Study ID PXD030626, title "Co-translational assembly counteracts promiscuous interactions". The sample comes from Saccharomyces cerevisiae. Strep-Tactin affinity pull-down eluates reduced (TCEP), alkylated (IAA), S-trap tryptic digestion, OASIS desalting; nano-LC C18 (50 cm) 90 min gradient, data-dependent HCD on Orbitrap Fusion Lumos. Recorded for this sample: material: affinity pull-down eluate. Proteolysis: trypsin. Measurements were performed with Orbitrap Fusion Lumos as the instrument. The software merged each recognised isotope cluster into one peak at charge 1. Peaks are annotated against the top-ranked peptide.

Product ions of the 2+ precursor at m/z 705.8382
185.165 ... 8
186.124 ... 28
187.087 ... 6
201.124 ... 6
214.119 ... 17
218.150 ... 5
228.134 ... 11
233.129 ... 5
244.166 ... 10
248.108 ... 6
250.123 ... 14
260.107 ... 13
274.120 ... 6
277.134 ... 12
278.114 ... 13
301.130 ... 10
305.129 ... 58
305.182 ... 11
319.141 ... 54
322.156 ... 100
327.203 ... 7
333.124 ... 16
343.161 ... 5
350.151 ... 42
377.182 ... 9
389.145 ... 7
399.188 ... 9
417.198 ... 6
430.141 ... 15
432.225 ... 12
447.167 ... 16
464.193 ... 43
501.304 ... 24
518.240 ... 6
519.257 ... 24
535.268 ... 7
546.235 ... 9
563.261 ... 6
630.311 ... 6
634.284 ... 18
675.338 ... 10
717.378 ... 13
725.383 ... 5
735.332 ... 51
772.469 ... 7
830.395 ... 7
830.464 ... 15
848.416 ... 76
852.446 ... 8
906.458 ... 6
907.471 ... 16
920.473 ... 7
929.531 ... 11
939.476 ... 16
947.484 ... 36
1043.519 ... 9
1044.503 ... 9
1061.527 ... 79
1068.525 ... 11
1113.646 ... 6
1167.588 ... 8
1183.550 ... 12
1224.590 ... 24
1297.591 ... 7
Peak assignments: NV-CO internal = 186.12; SL internal = 201.12; NV internal = 214.12; YN internal = 278.11; y2-H2O = 301.13; y2 = 319.14; a2 = 322.16; NVL internal = 327.20; b2 = 350.15; YNV internal = 377.18; LTDS internal = 417.20; y3 = 432.23; b3-NH3 = 447.17; b3 = 464.19; y4 = 519.26; a4 = 535.27; b4-NH3 = 546.24; b4 = 563.26; y5 = 634.28; y6 = 735.33; y7 = 848.42; y8 = 947.48; y9-H2O = 1043.52; y9-NH3 = 1044.50; y9 = 1061.53; y10 = 1224.59
Proposed sequence: WYNVLTDSLYH (confident)
Elemental formula: C67H91N15O19 | Theoretical neutral mass: 1409.6616 Da | Precursor error: +0.2 ppm | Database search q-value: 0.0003 | Neutral mass: 1409.662 Da | Cleavage: one end was not made by the enzyme